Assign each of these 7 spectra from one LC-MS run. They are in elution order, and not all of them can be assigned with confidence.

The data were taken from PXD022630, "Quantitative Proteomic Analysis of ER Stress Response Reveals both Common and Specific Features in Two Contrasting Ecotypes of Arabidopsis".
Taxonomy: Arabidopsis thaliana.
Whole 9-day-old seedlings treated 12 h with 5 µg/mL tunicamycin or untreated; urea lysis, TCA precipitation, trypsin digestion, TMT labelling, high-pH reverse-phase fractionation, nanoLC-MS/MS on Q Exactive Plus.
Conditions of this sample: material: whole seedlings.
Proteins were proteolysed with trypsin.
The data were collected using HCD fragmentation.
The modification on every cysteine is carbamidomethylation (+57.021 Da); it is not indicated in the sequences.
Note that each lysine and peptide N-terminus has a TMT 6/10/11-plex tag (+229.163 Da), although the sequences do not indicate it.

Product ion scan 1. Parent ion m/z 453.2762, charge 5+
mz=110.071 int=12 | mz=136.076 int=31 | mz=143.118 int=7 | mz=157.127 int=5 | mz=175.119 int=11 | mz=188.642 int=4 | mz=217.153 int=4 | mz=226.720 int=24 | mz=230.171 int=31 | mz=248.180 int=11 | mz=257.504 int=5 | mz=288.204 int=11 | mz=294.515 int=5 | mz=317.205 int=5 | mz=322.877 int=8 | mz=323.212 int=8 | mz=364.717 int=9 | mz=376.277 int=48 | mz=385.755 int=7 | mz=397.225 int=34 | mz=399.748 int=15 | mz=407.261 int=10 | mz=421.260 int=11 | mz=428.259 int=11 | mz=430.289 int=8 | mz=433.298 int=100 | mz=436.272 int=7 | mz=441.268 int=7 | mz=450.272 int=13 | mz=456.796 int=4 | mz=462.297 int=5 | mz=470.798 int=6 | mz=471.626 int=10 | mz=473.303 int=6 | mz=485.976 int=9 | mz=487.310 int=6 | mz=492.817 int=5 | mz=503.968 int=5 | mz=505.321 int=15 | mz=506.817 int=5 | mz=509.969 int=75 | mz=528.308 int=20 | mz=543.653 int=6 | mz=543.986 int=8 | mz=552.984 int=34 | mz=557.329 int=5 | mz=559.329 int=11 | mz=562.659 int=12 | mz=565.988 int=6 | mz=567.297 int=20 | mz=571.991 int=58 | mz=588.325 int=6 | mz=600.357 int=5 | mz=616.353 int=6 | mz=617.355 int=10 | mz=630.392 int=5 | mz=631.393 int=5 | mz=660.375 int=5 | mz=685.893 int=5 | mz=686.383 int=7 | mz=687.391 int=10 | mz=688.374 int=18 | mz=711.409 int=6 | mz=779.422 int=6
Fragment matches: 376.277 y1+ +K; 188.642 y1++; 433.298 y2+ +G; 217.153 y2++; 364.717 b5++; 421.260 b6++ +I; 470.798 b7++ +V; 528.308 b8++ +D; 471.626 b9+++ +K; 509.969 b10+++ +D; 552.984 b11+++ +E; 571.991 b12+++ +G; 588.325 int. DKD; 687.391 int. VDKD; 230.171 whole tag
Match: GRPSTIVDKDEGLGK via the M+3 peak [confident]
Share of listed intensity explained: 48%

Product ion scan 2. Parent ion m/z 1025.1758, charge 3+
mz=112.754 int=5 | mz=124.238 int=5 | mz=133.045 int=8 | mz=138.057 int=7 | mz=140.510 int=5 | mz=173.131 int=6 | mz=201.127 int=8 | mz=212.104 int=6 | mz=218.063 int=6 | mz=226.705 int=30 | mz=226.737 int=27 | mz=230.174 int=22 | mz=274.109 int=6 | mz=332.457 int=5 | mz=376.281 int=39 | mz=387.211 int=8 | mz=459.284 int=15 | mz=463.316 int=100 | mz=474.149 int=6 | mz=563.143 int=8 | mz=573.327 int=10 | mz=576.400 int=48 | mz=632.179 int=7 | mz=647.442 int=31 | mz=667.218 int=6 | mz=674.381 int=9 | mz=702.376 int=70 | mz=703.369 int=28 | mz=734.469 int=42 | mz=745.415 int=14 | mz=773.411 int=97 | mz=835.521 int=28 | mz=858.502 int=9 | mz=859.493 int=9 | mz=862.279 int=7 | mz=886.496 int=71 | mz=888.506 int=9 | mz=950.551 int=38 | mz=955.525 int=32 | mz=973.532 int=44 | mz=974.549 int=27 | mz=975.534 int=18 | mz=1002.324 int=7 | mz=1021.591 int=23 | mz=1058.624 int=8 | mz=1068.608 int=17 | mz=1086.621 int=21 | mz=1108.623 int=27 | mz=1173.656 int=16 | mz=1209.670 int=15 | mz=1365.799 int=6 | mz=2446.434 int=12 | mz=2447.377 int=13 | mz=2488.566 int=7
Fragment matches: 376.281 y1+ +K; 463.316 y2+ +S; 576.400 y3+ +L; 647.442 y4+ +A; 734.469 y5+ +S; 835.521 y6+ +T; 950.551 y7+ +D; 1021.591 y8+ +A; 1108.623 y9+ +S; 1209.670 y10+ +T; 459.284 b3+ +GTA; 573.327 b5+ +GG; 702.376 b6+ +E; 773.411 b7+ +A; 886.496 b8+ +I; 973.532 b9+ +S; 1086.621 b10+ +I; 1173.656 b11+ +S; 955.525 b9-H2O+; 1068.608 b10-H2O+; 674.381 a6+; 745.415 a7+; 858.502 a8+; 1058.624 a10+; 173.131 int. IS-CO; 201.127 int. IS; 218.063 int. GC; 274.109 int. SAD; 474.149 int. DDDQ; 133.045 C(cam) immonium; 230.174 whole tag; 703.369 b6+ iso1; 859.493 a8+ iso1; 974.549 b9+ iso1
Match: GTAGGEAISISGCDDDQTSADTSALSK via the M+1 peak [probable]
Share of listed intensity explained: 83%

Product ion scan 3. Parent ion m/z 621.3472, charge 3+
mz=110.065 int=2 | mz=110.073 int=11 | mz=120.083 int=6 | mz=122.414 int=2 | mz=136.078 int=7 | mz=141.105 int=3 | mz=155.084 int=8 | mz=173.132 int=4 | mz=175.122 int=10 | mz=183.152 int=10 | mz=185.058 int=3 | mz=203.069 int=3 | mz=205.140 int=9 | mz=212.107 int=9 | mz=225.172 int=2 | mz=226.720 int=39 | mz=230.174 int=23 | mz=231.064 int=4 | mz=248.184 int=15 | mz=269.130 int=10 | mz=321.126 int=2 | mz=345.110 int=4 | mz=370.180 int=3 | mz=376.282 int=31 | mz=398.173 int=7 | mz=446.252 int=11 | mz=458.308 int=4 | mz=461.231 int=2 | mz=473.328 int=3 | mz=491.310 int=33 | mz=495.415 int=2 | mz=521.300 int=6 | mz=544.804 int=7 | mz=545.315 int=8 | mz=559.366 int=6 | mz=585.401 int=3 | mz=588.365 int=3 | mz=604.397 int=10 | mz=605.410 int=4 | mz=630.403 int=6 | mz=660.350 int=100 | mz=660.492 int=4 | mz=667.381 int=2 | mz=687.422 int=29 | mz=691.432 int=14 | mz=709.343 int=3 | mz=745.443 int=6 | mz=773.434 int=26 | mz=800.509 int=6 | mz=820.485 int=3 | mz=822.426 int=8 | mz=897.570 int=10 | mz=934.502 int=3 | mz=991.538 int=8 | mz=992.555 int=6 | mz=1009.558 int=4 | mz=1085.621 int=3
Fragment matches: 376.282 y1+ +K; 491.310 y2+ +D; 604.397 y3+ +L; 691.432 y4+ +S; 820.485 y5+ +E; 934.502 y7+ +GG; 991.538 y8+ +G; 544.804 y9++ +P; 446.252 b2+ +TD; 545.315 b3+ +V; 660.350 b4+ +D; 773.434 b5+ +I; 745.443 a5+; 155.084 int. PG; 212.107 int. PGG; 269.130 int. PGGG; 398.173 int. PGGGE; 230.174 whole tag; 605.410 y3+ iso1; 992.555 y8+ iso1
Match: TDVDIPGGGESLDK via the M+1 peak [confident]
Share of listed intensity explained: 57%

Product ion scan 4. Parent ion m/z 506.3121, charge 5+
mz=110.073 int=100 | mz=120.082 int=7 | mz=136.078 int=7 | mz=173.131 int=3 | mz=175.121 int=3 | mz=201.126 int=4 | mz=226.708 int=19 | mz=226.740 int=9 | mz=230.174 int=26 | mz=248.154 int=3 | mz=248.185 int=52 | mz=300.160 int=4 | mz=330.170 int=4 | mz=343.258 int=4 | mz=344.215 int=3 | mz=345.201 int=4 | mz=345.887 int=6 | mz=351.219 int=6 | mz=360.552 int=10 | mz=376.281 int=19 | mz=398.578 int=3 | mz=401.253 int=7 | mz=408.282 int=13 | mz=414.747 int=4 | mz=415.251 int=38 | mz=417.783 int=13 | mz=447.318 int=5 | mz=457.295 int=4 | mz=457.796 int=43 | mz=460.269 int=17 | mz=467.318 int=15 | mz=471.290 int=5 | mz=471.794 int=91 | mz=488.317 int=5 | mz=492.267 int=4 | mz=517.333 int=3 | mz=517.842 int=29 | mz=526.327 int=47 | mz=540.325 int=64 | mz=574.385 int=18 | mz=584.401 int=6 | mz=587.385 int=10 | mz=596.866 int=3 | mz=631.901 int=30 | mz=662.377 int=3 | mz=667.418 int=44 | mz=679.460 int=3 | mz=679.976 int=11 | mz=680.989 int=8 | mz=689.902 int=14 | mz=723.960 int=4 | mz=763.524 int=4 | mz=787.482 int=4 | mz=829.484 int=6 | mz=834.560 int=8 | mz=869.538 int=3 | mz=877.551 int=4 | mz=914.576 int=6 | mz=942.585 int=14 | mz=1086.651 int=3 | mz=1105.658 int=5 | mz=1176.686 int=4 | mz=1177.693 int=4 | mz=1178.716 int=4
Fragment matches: 376.281 y1+ +K; 351.219 y4++ +VEP; 415.251 y6++ +AG; 667.418 y8++ +FK; 723.960 y9++ +L; 343.258 b1+ +L; 829.484 b6+; 942.585 b7+ +I; 540.325 b8++ +H; 596.866 b9++ +L; 110.073 H immonium; 120.082 F immonium; 230.174 whole tag
Match: LTANAEIHLFKAGVEPK via the M+2 peak [unlikely]; else LRMAIPLLVPHMNLHDAK [unlikely]

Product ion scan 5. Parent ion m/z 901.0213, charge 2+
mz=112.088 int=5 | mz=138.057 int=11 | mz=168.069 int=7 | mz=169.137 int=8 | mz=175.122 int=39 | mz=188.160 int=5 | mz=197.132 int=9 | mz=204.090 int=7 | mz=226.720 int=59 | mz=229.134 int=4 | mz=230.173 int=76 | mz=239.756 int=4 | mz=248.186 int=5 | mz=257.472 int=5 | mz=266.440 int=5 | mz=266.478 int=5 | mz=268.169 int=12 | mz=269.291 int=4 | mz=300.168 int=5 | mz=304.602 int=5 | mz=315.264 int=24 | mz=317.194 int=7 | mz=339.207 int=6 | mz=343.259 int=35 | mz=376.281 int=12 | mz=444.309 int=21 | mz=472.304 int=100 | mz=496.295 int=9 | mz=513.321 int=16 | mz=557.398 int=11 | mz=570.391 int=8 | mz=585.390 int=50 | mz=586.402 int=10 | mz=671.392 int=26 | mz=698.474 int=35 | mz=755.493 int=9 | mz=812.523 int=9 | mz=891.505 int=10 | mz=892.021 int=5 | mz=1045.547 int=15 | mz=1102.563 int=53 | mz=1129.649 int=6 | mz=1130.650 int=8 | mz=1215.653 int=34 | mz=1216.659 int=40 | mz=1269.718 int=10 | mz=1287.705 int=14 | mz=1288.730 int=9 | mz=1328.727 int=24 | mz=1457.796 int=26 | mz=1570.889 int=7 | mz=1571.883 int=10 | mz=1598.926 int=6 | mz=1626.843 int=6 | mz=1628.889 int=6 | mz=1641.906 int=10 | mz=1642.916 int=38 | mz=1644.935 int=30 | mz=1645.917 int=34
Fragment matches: 175.122 y1+ +R; 317.194 y3+ +AA; 513.321 y5+ +PV; 671.392 y7+ +SA; 1045.547 y11+; 1102.563 y12+ +G; 1215.653 y13+ +L; 1328.727 y14+ +I; 1457.796 y15+ +E; 343.259 b1+ +L; 472.304 b2+ +E; 585.390 b3+ +I; 698.474 b4+ +L; 755.493 b5+ +G; 812.523 b6+ +G; 1129.649 b9+ +STE; 1216.659 b10+ +S; 1287.705 b11+ +A; 229.134 y2-NH3+; 300.168 y3-NH3+; 496.295 y5-NH3+; 1269.718 b11-H2O+; 315.264 a1+; 444.309 a2+; 557.398 a3+; 891.505 prec-H2O++; 892.021 prec-NH3++; 169.137 int. PV-CO; 197.132 int. PV; 268.169 int. APV; 339.207 int. APVA; 112.088 R-NH3 immonium; 230.173 whole tag; 586.402 b3+ iso1; 1130.650 b9+ iso1
Match: LEILGGSTESAPVAAR via the M+1 peak [confident]
Share of listed intensity explained: 72%

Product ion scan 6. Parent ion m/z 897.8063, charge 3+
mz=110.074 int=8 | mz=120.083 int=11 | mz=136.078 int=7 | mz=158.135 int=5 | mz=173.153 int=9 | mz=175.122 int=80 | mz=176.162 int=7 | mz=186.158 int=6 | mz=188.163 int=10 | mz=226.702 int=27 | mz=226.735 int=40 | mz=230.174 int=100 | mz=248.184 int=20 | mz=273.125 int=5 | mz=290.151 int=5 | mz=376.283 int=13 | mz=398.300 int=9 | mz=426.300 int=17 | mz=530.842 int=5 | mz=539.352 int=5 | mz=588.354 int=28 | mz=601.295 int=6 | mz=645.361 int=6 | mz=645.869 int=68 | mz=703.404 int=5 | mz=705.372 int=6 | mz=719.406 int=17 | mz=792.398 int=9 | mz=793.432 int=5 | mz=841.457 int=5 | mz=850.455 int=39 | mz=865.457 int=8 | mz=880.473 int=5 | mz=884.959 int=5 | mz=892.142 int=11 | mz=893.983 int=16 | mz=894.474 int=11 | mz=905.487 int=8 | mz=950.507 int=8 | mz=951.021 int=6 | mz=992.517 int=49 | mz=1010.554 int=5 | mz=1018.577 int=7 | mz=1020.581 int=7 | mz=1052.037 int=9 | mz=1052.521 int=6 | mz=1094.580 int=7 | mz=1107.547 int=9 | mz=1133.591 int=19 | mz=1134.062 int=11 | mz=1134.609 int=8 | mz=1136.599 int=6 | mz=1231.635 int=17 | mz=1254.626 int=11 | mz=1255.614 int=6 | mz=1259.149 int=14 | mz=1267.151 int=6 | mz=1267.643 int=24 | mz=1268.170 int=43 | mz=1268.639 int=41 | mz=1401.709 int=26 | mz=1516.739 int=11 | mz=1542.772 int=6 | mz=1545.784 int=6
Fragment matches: 175.122 y1+ +R; 290.151 y2+ +D; 705.372 y6+; 792.398 y7+ +S; 905.487 y8+ +L; 992.517 y9+ +S; 1107.547 y10+ +D; 1254.626 y11+ +F; 1401.709 y12+ +F; 1516.739 y13+ +D; 1052.037 y16++ +NKD; 426.300 b2+ +PV; 703.404 b4+ +YN; 530.842 b5++ +K; 588.354 b6++ +D; 645.869 b7++ +D; 719.406 b8++ +F; 850.455 b10++ +FD; 893.983 b11++ +S; 950.507 b12++ +L; 1094.580 b15++ +SSN; 1259.149 b18++ +TID; 273.125 y2-NH3+; 601.295 y5-NH3+; 841.457 b10-H2O++; 884.959 b11-H2O++; 1136.599 b16-NH3++; 398.300 a2+; 892.142 prec-NH3+++; 120.083 F immonium; 136.078 Y immonium; 230.174 whole tag; 894.474 b11++ iso1; 951.021 b12++ iso1; 1052.521 y16++ iso1; 1255.614 y11+ iso1
Match: PVYNKDDFFDSLSSNTIDR [confident]
Mass error: +14.0 ppm | Share of listed intensity explained: 63%

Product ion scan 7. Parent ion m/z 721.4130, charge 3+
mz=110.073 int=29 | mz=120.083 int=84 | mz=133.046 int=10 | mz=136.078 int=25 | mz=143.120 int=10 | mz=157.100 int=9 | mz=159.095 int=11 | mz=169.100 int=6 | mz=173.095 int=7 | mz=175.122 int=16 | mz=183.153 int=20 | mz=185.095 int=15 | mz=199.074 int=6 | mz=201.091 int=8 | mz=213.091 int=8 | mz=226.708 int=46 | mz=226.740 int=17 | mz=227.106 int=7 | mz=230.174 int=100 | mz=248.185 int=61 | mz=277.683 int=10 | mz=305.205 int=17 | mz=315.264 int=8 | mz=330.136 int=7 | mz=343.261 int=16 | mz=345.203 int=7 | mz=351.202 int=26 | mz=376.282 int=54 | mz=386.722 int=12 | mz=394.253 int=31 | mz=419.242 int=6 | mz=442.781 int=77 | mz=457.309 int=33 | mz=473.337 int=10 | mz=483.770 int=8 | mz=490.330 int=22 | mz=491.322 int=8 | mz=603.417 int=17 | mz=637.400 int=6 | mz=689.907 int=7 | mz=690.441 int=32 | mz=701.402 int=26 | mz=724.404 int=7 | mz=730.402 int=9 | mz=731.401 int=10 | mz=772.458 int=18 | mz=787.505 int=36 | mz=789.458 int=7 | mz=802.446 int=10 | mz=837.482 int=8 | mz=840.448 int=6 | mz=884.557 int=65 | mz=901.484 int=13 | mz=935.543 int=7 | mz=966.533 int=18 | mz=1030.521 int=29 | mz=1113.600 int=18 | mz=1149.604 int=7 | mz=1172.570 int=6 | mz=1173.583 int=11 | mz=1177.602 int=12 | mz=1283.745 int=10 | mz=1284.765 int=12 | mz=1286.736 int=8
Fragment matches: 376.282 y1+ +K; 490.330 y2+ +N; 603.417 y3+ +L; 690.441 y4+ +S; 787.505 y5+ +P; 394.253 y5++; 884.557 y6+ +P; 442.781 y6++; 730.402 y11++; 343.261 b1+ +L; 457.309 b2+ +N; 701.402 b4+ +PM(ox); 901.484 b6+ +AE; 1030.521 b7+ +E; 1177.602 b8+ +F; 637.400 b4-CH4SO+; 837.482 b6-CH4SO+; 966.533 b7-CH4SO+; 1113.600 b8-CH4SO+; 315.264 a1+; 1149.604 a8+; 157.100 int. PS-CO; 173.095 int. AE-CO; 185.095 int. PS; 201.091 int. AE; 330.136 int. AEE; 120.083 F immonium; 230.174 whole tag
Match: LNPM(ox)AEEFVPPSLNK via the M+2 peak [confident]
Share of listed intensity explained: 61%